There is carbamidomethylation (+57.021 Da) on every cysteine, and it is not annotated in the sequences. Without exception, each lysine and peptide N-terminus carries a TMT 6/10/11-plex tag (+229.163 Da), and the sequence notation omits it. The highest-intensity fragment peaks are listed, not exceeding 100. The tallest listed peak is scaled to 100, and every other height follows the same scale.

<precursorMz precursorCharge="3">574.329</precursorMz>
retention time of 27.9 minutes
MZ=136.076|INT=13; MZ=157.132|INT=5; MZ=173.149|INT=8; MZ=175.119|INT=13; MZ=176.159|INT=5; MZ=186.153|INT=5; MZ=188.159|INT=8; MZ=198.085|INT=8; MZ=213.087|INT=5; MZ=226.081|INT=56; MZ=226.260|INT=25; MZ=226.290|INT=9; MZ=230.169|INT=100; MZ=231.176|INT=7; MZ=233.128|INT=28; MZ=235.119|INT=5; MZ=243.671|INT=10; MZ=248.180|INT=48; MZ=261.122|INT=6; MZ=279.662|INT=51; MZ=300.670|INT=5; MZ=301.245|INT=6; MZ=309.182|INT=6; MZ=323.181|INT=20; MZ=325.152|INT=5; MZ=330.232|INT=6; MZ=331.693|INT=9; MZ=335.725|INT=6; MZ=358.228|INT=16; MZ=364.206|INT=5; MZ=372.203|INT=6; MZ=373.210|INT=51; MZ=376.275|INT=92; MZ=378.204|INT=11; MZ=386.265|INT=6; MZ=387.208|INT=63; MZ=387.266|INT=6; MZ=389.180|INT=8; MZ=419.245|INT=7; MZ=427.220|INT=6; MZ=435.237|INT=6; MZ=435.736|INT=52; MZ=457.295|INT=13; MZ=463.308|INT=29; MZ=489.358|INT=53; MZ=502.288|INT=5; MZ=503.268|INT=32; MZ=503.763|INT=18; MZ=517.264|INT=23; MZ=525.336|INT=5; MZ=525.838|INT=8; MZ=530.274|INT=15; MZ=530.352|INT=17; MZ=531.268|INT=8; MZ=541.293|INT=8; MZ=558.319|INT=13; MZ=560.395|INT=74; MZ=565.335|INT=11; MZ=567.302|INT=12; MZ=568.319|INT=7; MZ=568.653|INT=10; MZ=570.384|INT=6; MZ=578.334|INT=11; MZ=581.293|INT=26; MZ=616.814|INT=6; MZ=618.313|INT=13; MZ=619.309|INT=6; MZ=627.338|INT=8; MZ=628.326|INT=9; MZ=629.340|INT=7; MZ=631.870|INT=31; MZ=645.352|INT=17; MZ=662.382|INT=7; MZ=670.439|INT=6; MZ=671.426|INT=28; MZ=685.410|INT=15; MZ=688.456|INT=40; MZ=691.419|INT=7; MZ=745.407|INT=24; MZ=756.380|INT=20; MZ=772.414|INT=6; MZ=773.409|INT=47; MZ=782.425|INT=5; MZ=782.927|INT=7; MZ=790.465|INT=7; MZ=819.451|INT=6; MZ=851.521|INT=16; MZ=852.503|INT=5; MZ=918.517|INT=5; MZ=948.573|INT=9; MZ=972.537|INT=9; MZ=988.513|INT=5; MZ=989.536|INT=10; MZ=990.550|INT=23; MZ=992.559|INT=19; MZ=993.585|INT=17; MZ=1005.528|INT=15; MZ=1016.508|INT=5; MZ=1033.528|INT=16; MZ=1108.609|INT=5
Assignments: {"y1 +K": 376.28, "y2 +L": 489.36, "y3 +A": 560.40, "y4 +Q": 688.46, "y5 +Y": 851.52, "y6 +P": 948.57, "b1 +R": 386.27, "b3 +GD": 558.32, "b3^2": 279.66, "b4 +S": 645.35, "b4^2": 323.18, "b5 +Q": 773.41, "b5^2": 387.21, "b6^2 +P": 435.74, "b7 +Y": 1033.53, "b7^2": 517.26, "b8^2 +Q": 581.29, "b9^2 +A": 616.81, "y4-NH3": 671.43, "b3-NH3": 541.29, "b4-H2O": 627.34, "b4-NH3": 628.33, "b5-NH3": 756.38, "b5-H2O^2": 378.20, "b6-NH3^2": 427.22, "b7-NH3": 1016.51, "a7": 1005.53, "parent-H2O^3": 568.32, "parent-NH3^3": 568.65, "int PY-CO": 233.13, "int PY": 261.12, "int QPY": 389.18, "immonium Y": 136.08, "intact tag": 230.17}
Possible peptides:
1) RGDSQPYQALK [0.99]
Chemical formula: C70[13C]8H127N19[15N]2O22; Monoisotopic mass: 1719.9674 Da; Bond coverage: 9 of 10

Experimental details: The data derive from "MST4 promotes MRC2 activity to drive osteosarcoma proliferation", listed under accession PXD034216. Material from Homo sapiens was analysed. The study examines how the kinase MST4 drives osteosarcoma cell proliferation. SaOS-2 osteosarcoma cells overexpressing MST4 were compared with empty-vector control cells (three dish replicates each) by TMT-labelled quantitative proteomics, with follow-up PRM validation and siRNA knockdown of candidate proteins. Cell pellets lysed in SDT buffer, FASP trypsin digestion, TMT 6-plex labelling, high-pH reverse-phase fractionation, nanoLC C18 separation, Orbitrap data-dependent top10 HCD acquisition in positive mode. Sample details: strain: SaOS-2; material: osteosarcoma cells; tmt mix: MST4 overexpression and empty vector control, three replicates each. Proteins were proteolysed with trypsin. The peptide ions were fragmented by HCD; the mass spectrometer was Orbitrap Fusion.